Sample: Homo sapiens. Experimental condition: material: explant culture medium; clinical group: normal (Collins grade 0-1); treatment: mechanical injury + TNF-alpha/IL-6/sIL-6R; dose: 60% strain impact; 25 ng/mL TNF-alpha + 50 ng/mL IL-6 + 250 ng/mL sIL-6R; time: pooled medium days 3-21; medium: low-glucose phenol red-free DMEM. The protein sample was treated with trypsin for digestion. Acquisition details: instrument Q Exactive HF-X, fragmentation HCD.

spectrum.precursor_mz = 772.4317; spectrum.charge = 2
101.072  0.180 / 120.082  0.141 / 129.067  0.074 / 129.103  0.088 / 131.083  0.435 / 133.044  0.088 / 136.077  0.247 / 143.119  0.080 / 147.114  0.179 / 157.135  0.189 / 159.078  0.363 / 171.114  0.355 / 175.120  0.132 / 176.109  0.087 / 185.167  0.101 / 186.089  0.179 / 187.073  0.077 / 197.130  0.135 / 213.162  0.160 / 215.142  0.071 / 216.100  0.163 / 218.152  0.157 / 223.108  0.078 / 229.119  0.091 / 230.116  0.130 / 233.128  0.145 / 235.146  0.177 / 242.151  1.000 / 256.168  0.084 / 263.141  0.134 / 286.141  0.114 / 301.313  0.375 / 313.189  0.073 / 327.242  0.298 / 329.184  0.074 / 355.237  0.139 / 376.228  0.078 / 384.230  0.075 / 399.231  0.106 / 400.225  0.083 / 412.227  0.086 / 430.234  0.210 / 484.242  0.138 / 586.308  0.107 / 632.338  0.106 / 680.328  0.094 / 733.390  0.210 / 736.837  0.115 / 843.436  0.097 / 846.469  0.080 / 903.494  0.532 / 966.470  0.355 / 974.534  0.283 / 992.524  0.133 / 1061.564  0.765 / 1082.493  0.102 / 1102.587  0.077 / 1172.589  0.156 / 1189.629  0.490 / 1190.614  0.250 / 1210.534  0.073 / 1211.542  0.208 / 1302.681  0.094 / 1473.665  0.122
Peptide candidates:
#1 VAAIQSAGLTETLNR - 99%
Formula: C65H114N20O23; Calculated monoisotopic mass: 1542.8366 Da; Mass error: +7.9 ppm; Taxon: Homo sapiens; Stretches of unproven order: V1-A2, E11-N14
Marked peaks: y_1 175.120 | y_5 632.338 | y_6 733.390 | y_7 846.469 | y_8 903.494 | y_9 974.534 | y_10 1061.564 | y_11 1189.629 | b_2 171.114 | b_3 242.151 | b_4 355.237 | y_11-NH3 1172.589 | y_11-H2O²⁺ 586.308 | a_2 143.119 | a_4 327.242 | int(SAG) 216.100 | int(AAI) 256.168 | int(AIQ) 313.189 | int(IQS) 329.184 | int(AIQS) 400.225 | immonium Q 101.072